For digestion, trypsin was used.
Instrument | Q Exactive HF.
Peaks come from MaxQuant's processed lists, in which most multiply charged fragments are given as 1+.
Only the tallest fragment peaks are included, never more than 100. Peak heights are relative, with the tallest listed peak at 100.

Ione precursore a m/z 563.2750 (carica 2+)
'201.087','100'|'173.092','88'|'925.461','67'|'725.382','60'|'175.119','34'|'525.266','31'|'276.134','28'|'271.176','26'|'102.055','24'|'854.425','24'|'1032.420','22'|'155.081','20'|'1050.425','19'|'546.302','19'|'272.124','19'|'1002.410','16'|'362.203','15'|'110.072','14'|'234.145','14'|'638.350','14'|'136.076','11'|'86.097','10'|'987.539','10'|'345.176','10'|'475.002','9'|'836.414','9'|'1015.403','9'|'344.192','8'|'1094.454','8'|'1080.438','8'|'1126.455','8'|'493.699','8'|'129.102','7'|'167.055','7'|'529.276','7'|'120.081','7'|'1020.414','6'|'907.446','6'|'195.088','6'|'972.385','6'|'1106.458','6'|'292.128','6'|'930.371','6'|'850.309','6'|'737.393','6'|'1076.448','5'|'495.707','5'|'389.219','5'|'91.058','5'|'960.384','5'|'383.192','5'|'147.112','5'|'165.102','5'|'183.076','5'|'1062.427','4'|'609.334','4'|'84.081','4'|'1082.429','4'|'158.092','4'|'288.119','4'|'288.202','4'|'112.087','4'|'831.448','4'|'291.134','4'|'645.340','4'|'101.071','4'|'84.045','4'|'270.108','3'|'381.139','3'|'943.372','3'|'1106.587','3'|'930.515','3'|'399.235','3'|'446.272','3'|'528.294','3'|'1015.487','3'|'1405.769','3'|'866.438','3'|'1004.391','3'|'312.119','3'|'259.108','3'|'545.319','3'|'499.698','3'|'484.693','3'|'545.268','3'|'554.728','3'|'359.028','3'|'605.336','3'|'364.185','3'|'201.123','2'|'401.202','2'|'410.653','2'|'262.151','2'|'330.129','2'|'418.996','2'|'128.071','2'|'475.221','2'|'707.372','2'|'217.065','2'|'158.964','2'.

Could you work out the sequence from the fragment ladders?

The neutral mass of the precursor (m/z 563.2750, 2+) is 1124.535 Da.

The y series goes from the C-terminus, and its starting value is water plus a proton (19.018):
y1 147.112: +128.094 = K
y2 234.145: +87.033 = S
y3 362.203: +128.058 = Q
y4 525.266: +163.063 = Y
y5 638.350: +113.084 = L/I
y6 725.382: +87.032 = S
y7 854.425: +129.043 = E
y8 925.461: +71.036 = A
Whole peptide (MH+) minus the last y ion: 200.08 = maybe A + E, or C + P; order not shown

b ions, from the N-terminus, starting at a proton (1.007):
b2 201.087: +200.080 = maybe A + E, or C + P; order not shown
b3 272.124: +71.037 = A

What the steps support is (200.080 Da)AESLYQSK; they leave the rest open. Read L as L or I.

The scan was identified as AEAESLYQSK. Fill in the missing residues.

200.080 Da is AE, whose residues add up to 200.080.
Peptide mass: 1124.535 Da (calculated).

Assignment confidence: near certain
Matched peaks: 84.045 [imm. E-H2O], 84.081 [imm. K-NH3], 86.097 [imm. L/I], 101.071 [imm. Q], 102.055 [imm. E], 129.102 [y1-H2O], 136.076 [imm. Y], 147.112 [y1], 173.092 [a2], 183.076 [b2-H2O], 201.087 [b2], 201.123 [int(SL)], 234.145 [y2], 270.108 [int(AES-H2O)], 272.124 [b3], 288.119 [int(AES)], 292.128 [int(YQ)], 312.119 [int(EAE-H2O)], 330.129 [int(EAE)], 344.192 [y3-H2O], 345.176 [y3-NH3], 362.203 [y3], 364.185 [int(SLY)], 401.202 [int(AESL)], 525.266 [y4], 638.350 [y5], 707.372 [y6-H2O], 725.382 [y6], 836.414 [y7-H2O], 854.425 [y7], 907.446 [y8-H2O], 925.461 [y8]